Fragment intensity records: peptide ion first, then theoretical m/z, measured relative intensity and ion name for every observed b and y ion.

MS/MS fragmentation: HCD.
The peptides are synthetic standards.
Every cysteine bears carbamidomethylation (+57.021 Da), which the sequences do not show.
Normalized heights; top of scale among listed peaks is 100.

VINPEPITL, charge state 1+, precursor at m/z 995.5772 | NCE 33
	132.10=1 "y1"
	213.16=34 "b2"
	233.15=38 "y2"
	327.20=57 "b3"
	346.23=4 "y3"
	424.26=9 "b4"
	443.29=100 "y4"
	553.30=10 "b5"
	572.33=3 "y5"
	650.35=3 "b6"
	669.38=24 "y6"
	763.43=2 "b7"
	783.42=4 "y7"
	864.48=1 "b8"

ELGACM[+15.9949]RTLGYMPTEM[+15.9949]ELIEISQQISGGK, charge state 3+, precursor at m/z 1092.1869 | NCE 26
	261.16=22 "y3"
	348.19=37 "y4"
	461.27=14 "y5"
	589.33=10 "y6"
	634.79=10 "b11++"
	717.39=13 "y7"
	804.42=75 "y8"
	917.51=52 "y9"
	938.47=58 "y17++"
	1001.92=13 "b17++"
	1003.99=20 "y18++"
	1046.55=100 "y10"
	1048.49=35 "b9"
	1058.46=15 "b18++"
	1105.51=13 "b10"
	1115.01=19 "b19++"
	1159.63=58 "y11"
	1268.58=42 "b11"
	1399.62=82 "b12"
	1507.70=11 "b26++"
	1548.79=17 "y14"

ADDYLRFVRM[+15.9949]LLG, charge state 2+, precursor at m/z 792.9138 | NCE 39
	187.07=40 "b2"
	189.12=38 "y2"
	302.10=100 "b3"
	465.16=20 "b4"
	568.80=47 "b9++"
	578.25=7 "b5"
	642.37=11 "y10++"
	699.88=12 "y11++"
	734.35=25 "b6"
	881.42=16 "b7"
	980.48=15 "b8"

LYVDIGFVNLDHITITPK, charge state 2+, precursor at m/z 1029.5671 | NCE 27
	147.11=6 "y1"
	244.17=47 "y2"
	277.15=48 "b2"
	345.21=42 "y3"
	376.22=11 "b3"
	491.25=57 "b4"
	559.34=11 "y5"
	604.33=9 "b5"
	784.45=32 "y14++"
	841.96=37 "y15++"
	891.49=48 "y16++"
	924.51=11 "y8"
	1037.60=9 "y9"
	1151.64=55 "y10"
	1250.71=43 "y11"
	1397.78=32 "y12"
	1454.80=100 "y13"
	1713.92=12 "b15"
	1814.97=15 "b16"

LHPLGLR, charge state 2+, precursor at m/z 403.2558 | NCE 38
	175.12=100 "y1"
	251.15=53 "b2"
	288.20=21 "y2"
	458.31=8 "y4"
	555.36=82 "y5"

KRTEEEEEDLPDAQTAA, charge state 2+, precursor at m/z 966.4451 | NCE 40
	161.09=7 "y2"
	262.14=3 "y3"
	285.20=5 "b2"
	515.29=6 "b4"
	516.24=3 "b8++"
	573.75=21 "b9++"
	630.29=4 "b10++"
	644.34=8 "b5"
	736.33=2 "b12++"
	773.38=10 "b6"
	902.42=11 "b7"
	1031.46=8 "b8"
	1146.49=100 "b9"
	1259.57=14 "b10"
	1471.65=7 "b12"

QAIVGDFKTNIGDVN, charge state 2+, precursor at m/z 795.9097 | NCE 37
	133.06=42 "y1"
	200.10=100 "b2"
	232.13=17 "y2"
	313.19=94 "b3"
	404.18=3 "y4"
	412.26=5 "b4"
	469.28=1 "b5"
	517.26=2 "y5"
	584.30=2 "b6"
	631.30=2 "y6"
	731.37=4 "b7"
	732.35=2 "y7"
	860.45=4 "y8"
	1007.52=3 "y9"
	1074.56=1 "b10"
	1179.56=3 "y11"
	1278.63=2 "y12"

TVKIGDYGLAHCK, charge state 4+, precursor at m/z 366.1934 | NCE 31
	147.11=45 "y1"
	201.12=17 "b2"
	222.60=19 "y3++"
	258.12=16 "y4++"
	307.14=98 "y2"
	314.67=14 "y5++"
	343.18=30 "y6++"
	421.22=24 "y11+++"
	424.71=43 "y7++"
	444.20=73 "y3"
	454.24=12 "y12+++"
	510.73=59 "y9++"
	515.24=100 "y4"
	567.27=32 "y10++"
	614.35=12 "b6"
	628.32=17 "y5"
	631.32=24 "y11++"
	685.35=74 "y6"
	848.41=20 "y7"
	963.44=13 "y8"
	1020.46=31 "y9"

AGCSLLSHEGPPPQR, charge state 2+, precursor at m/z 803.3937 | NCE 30
	175.12=11 "y1"
	489.21=18 "b5"
	497.28=20 "y4"
	502.75=9 "y9++"
	594.34=41 "y5"
	602.30=8 "b6"
	651.36=74 "y6"
	659.35=11 "y12++"
	767.88=8 "y14++"
	780.40=41 "y7"
	826.39=9 "b8"
	917.46=42 "y8"
	955.43=40 "b9"
	1004.49=100 "y9"
	1012.45=23 "b10"
	1109.50=9 "b11"
	1117.57=38 "y10"